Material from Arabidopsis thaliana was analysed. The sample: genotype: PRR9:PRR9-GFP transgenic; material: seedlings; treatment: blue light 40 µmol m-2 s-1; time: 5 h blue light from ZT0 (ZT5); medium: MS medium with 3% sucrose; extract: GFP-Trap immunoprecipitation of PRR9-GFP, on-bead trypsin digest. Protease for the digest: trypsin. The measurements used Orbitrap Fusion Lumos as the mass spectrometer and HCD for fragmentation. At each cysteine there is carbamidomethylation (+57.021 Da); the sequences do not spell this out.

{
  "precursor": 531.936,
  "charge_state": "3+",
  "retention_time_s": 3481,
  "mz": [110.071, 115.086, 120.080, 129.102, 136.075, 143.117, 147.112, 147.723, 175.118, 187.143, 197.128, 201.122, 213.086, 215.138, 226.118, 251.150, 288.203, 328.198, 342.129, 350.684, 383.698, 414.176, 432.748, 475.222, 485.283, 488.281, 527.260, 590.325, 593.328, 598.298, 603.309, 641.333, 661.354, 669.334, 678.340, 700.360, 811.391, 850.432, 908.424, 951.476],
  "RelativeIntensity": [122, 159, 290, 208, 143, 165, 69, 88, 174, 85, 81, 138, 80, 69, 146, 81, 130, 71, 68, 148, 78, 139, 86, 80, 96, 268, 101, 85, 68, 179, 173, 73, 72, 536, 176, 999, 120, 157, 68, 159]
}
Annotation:
- y1, 175.118
- y4, 488.281
- y5, 603.309
- y6, 700.360
- y6(2+), 350.684
- b3, 414.176
- b4, 527.260
- b5, 598.298
- b6, 669.334
- b7(2+), 383.698
- y7-NH3, 811.391
- int PD, 213.086
- int PQ, 226.118
- int HL, 251.150
- int PDE, 342.129
- imm(H), 110.071
- imm(F), 120.080
Match: FEHLAAPQPDEIAR
Probability: 0.99
Competing matches: none
Modifications: none
Formula: C71H108N20O22
Monoisotopic mass: 1592.7947 Da
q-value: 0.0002
Stretches of unproven order: F1-H3, E11-A13